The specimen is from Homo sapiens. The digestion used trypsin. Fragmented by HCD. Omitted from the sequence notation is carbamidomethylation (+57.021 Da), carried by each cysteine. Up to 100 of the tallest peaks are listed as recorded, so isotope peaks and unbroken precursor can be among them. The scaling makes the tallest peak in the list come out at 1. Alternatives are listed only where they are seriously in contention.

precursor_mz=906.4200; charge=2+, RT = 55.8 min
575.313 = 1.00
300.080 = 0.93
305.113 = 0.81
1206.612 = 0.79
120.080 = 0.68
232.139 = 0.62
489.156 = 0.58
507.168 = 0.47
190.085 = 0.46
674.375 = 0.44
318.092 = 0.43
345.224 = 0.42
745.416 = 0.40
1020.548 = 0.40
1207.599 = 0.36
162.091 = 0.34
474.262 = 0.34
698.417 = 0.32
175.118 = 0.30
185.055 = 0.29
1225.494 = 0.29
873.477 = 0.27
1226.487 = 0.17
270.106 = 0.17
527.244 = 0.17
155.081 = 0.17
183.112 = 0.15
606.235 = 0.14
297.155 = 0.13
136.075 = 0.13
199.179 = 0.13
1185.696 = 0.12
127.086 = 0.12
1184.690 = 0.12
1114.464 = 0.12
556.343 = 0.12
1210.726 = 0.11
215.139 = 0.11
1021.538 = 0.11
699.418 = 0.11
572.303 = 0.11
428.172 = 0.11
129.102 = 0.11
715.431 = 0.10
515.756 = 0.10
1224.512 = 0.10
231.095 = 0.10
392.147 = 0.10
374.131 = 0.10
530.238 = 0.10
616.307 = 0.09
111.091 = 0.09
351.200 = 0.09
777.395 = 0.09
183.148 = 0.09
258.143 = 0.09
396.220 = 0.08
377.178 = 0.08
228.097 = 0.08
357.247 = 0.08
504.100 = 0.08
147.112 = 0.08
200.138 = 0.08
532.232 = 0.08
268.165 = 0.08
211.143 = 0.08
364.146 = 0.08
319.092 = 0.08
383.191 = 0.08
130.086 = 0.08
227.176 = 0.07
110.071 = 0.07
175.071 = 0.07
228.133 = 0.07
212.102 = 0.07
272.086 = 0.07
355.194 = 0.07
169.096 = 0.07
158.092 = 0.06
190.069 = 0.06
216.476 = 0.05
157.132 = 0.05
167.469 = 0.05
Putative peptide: [Acetyl]-FDSDVGEFQAVTELGR, very strong, 99%
Molecular formula: C79H118N20O29
Matched intensity: 61%
Bonds covered: 14 of 15
Source protein: HLA class II histocompatibility antigen, DQ beta 2 chain (HLA-DQB2, P05538)
Residues: 72-87
Measured neutral mass: 1810.825 Da
Peaks accounted for:
m/z 120.080: Imm-F
m/z 158.092: y1-17
m/z 162.091: a1
m/z 175.118: y1
m/z 190.085: b1
m/z 231.095: int TE
m/z 232.139: y2
m/z 300.080: int DSD-18
m/z 305.113: b2
m/z 318.092: int DSD
m/z 319.092: int DSD 13C
m/z 345.224: y3
m/z 364.146: a3
m/z 374.131: b3-18
m/z 392.147: b3
m/z 474.262: y4
m/z 489.156: b4-18
m/z 507.168: b4
m/z 575.313: y5
m/z 606.235: b5
m/z 674.375: y6
m/z 745.416: y7
m/z 873.477: y8
m/z 1020.548: y9
m/z 1206.612: y11